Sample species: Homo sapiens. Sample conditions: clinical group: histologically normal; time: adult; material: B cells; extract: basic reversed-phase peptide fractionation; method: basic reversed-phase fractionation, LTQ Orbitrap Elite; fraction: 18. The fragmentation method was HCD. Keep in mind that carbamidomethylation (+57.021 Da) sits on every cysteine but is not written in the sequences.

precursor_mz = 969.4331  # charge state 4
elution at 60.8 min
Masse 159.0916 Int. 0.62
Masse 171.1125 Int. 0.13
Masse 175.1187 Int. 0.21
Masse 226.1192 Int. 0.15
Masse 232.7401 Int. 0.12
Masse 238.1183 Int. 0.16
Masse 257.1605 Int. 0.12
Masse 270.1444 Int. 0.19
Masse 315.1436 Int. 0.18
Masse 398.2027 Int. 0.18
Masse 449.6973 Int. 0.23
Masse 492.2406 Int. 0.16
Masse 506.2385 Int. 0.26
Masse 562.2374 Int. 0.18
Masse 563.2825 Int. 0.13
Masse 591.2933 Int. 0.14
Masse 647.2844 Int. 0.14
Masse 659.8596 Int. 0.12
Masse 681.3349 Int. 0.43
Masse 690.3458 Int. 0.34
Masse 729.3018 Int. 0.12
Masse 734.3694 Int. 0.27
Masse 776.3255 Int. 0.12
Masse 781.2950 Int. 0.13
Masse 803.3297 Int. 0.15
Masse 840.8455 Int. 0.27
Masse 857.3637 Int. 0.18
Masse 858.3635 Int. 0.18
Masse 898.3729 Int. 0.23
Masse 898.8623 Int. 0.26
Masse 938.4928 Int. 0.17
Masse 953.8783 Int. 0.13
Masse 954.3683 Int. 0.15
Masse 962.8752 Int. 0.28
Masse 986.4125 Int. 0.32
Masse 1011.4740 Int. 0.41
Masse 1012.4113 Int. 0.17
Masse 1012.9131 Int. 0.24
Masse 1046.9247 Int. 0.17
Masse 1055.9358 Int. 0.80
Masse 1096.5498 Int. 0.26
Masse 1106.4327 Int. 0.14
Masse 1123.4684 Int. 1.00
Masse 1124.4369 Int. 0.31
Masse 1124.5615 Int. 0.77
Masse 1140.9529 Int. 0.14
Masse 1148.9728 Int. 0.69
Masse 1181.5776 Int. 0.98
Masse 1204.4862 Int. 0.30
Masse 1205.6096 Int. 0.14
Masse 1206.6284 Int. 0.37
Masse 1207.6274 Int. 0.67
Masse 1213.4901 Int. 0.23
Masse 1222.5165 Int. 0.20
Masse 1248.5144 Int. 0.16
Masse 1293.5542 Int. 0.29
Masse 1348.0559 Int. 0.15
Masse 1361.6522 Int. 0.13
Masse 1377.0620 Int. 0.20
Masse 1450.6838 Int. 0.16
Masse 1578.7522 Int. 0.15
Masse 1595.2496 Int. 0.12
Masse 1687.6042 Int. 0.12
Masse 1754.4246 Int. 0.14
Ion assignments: y1 +R 175.1187, y5 729.3018, y6 +Q 857.3637, y7 +E 986.4125, y8 +H 1123.4684, y8^2 562.2374, y9 +V 1222.5165, y10 +A 1293.5542, y10^2 647.2844, y12^2 +EE 776.3255, y13^2 +E 840.8455, y15^2 +ED 962.8752, y16^2 +V 1012.4113, y17^2 +S 1055.9358, y18^2 +W 1148.9728, y20^2 +AQ 1248.5144, b3 +PGA 226.1192, b8 898.3729, b8^2 449.6973, b9 +L 1011.4740, b9^2 506.2385, b10 +L 1124.5615, b11 +G 1181.5776, b11^2 591.2933, b13^2 +PT 690.3458, b15 +AQ 1578.7522, y8-NH3 1106.4327, y15-H2O^2 953.8783, y15-NH3^2 954.3683, y17-H2O^2 1046.9247, y19-NH3^2 1204.4862, b13-H2O 1361.6522, b13-H2O^2 681.3349, internal-LG 171.1125, internal-PTA 270.1444, internal-QW 315.1436, internal-PTAQ 398.2027, imm. W 159.0916, y6 isotope 858.3635, y16^2 isotope 1012.9131
Proposed peptides:
* PGAEEREELLGPTAQWSVEDEEEAVHEQCQHER	confident, 99%
Mods: only the fixed ones
Elemental formula: C161H244N48O62S
Monoisotopic mass: 3873.7136 Da
Backbone bonds with an ion: 19 of 32
Source protein: Lymphocyte-specific protein 1 (LSP1, P33241)
Protein positions: 8-40
Organism: Homo sapiens
Observed mass: 3873.703 Da
Order not shown by the fragments: P1-A3, E4-E8, P12-T13, A14-Q15, E19-D20, C29-E32